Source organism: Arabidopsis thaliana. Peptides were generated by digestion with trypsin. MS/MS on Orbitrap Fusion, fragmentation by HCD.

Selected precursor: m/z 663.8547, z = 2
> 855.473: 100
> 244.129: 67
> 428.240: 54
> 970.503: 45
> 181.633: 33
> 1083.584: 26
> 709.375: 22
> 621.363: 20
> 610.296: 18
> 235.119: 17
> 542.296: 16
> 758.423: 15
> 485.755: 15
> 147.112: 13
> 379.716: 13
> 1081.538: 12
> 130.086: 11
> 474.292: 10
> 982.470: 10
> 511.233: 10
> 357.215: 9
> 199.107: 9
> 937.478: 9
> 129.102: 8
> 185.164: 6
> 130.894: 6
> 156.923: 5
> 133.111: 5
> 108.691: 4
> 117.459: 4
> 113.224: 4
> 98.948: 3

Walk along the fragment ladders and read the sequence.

Precursor m/z 663.8547 at 2+ works out to 1325.695 Da neutral mass.

y ladder, starting at 19.018 for water plus a proton, read from the C-terminus:
y1 147.112: +128.094 = K
y ion 474.292: +327.180 = a gap, left open
y ion 621.363: +147.071 = F
y ion 758.423: +137.060 = H
y ion 855.473: +97.050 = P
y ion 970.503: +115.030 = D
y ion 1083.584: +113.081 = L/I
From the last y ion up to MH+: 243.12 = a gap consistent with D + K, or G + W, or R + S

The b ladder begins at 1.007 (a proton) and is read from the N-terminus:
b ion 244.129: +243.122 = a gap consistent with D + K, or R + S
b ion 357.215: +113.086 = L/I
b ion 982.470: +625.255 = a gap, left open
b ion 1081.538: +99.068 = V
Step from the final b ion to the whole peptide (MH+ - H2O): 227.15 = a gap consistent with A + R, or K + V

From b 982.470, y 474.292 and the neutral mass: 129.05 = E
From b 1081.538, y 147.112 and the neutral mass: 99.06 = V

Partial sequence: [243.122]LDPHFEVVK. L is written for L/I.

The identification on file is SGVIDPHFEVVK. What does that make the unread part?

243.122 = SGV (calculated 243.122)
The whole peptide comes to 1325.698 Da, against 1325.695 measured.

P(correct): 0.99
Identified fragments: 129.102 y1-H2O | 130.086 y1-NH3 | 147.112 y1 | 235.119 PH internal | 244.129 b3 | 357.215 b4 | 379.716 y6 2+ | 428.240 y7 2+ | 474.292 y4 | 485.755 y8 2+ | 511.233 PHFE internal | 542.296 y9 2+ | 610.296 PHFEV internal | 621.363 y5 | 758.423 y6 | 855.473 y7 | 970.503 y8 | 982.470 b9 | 1081.538 b10 | 1083.584 y9